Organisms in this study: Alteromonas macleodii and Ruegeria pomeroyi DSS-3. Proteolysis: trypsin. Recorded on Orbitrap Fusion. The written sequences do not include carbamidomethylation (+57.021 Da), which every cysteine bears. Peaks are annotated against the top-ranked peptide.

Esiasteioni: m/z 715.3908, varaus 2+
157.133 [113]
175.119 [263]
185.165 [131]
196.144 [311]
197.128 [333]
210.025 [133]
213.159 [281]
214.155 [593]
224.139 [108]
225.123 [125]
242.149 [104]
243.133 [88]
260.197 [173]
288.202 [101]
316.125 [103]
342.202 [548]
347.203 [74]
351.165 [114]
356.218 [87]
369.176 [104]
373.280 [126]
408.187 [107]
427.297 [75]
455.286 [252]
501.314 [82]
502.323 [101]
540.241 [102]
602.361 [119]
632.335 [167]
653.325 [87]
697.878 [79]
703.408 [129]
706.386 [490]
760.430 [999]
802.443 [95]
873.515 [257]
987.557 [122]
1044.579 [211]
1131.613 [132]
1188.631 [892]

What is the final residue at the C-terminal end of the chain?
That is arginine (R).

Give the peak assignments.
y1 (175.119) | y2 (288.202) | y4 (501.314) | y5 (602.361) | y6 (703.408) | y7 (760.430) | y8 (873.515) | y9 (987.557) | y10 (1044.579) | y11 (1131.613) | y12 (1188.631) | b2 (242.149) | b2-H2O (224.139) | b2-NH3 (225.123) | b4-NH3 (369.176) | b6-NH3 (540.241) | b7-NH3 (653.325) | a2 (214.155) | parent-H2O++ (706.386) | internal-VL-CO (185.165) | internal-VL (213.159) | internal-GSGN (316.125)

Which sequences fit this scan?
QIGSGNIGTTNVLR
Confidence in the match: 99%

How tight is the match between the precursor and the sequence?
From the calculated m/z, 715.3915, an error of -1.0 ppm follows.

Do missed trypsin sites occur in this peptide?
No missed sites.